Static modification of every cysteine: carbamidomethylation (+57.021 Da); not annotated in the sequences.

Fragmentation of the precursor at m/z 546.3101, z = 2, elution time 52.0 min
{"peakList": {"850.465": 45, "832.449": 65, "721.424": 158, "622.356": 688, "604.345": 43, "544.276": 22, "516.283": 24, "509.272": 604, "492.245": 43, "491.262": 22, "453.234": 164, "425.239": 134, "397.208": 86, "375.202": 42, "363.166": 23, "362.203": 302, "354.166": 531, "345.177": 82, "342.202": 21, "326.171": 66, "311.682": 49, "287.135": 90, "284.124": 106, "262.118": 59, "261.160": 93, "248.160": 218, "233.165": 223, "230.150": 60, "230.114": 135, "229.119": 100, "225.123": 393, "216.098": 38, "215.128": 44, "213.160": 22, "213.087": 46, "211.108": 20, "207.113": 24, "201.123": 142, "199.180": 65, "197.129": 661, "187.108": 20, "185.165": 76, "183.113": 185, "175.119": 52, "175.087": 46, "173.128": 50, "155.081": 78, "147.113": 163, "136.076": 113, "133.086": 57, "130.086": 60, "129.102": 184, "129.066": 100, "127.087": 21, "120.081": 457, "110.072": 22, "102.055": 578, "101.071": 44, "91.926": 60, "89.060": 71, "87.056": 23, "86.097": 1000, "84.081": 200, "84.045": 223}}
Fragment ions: imm E-H2O (84.05), imm K-NH3 (84.08), imm L/I (86.10), imm N (87.06), a1 (101.07), imm E (102.06), imm F (120.08), y1-H2O (129.10), y1-NH3 (130.09), y1 (147.11), int(VL-CO) (185.17), int(EV-CO) (201.12), int(EV-H2O) (211.11), int(VL) (213.16), int(NT) (216.10), b2-NH3 (225.12), int(EV) (229.12), y2-H2O (230.15), int(LF-CO) (233.17), y2 (248.16), int(LF) (261.16), int(FN) (262.12), y5++ (311.68), int(IEV) (342.20), y3-NH3 (345.18), b3-NH3 (354.17), y3 (362.20), int(FNT) (363.17), int(LFN) (375.20), b4-NH3 (453.23), y4-H2O (491.26), y4-NH3 (492.25), y4 (509.27), y5-H2O (604.35), y5 (622.36), y6 (721.42), y7-H2O (832.45), y7 (850.47)
Assignment: QIEVLFNTK (confidence 99%)
Modified residues: none
Formula: C50H82N12O15
Calculated monoisotopic mass: 1090.6023 Da
Bond coverage: 7 of 8
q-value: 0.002
Taxon: Acetivibrio thermocellus
Measured neutral mass: 1090.606 Da
Order not fixed by the main ion series: Q1-I2

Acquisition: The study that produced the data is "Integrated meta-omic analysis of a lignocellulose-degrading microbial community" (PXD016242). Cells separated from substrate by centrifugation, bead-beating lysis, SDS-PAGE with each lane cut into 16 slices, in-gel trypsin digestion, C18 desalting; nanoLC-MS/MS on Q Exactive, 90 min gradient, data-dependent top-10, label-free quantification. The proteins were cleaved with trypsin. Acquired on Q Exactive with HCD.